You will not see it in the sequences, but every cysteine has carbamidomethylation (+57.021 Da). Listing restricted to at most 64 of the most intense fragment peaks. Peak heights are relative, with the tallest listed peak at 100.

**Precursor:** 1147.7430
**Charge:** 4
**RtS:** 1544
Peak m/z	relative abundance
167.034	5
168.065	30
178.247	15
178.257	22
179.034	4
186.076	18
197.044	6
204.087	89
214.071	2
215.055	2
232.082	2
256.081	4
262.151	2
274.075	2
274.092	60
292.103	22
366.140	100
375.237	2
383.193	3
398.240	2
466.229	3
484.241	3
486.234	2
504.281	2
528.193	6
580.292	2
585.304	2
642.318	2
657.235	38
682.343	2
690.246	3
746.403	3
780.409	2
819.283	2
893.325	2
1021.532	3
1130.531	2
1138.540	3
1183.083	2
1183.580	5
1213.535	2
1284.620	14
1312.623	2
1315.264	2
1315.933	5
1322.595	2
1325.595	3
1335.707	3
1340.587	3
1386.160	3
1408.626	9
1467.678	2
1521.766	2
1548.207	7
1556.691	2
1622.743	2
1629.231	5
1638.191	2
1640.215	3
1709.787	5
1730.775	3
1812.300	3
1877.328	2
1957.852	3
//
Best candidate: AALAAFNAQNNGSNFQLEEISR carrying about 2223 Da of N-glycan of unsettled composition
Confidence: 90%
Other contenders: none
Observed mass: 4586.943 Da
Peak assignments:
ion	m/z
HexNAc-2H2O oxonium	168.065
HexNAc-H2O oxonium	186.076
HexNAc oxonium	204.087
y2	262.151
HexHexNAc oxonium	366.140
y3	375.237
b5	398.240
y4	504.281
Hex2HexNAc oxonium	528.193
b7-NH3	642.318
y6	746.403
y8	1021.532
Y0(2+)	1183.083
Y0(2+) isotope	1183.580
Y1(2+)	1284.620
Y2(2+)	1386.160
Y4(2+)	1548.207
Y5(2+)	1629.231

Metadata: The sample originates from Homo sapiens. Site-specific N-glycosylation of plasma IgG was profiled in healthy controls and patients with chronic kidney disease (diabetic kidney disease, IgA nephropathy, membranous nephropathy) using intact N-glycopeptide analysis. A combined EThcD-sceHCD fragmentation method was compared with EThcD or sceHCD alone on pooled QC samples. Plasma IgG purified, heat-denatured, reduced (DTT), alkylated (IAA), trypsin-digested by filter-aided digestion without glycopeptide enrichment; nanoLC-MS/MS on Orbitrap Fusion Lumos with EThcD-sceHCD, EThcD or sceHCD fragmentation. The protease used was trypsin. Fragmentation was carried out by HCD, with Orbitrap Fusion Lumos as the instrument.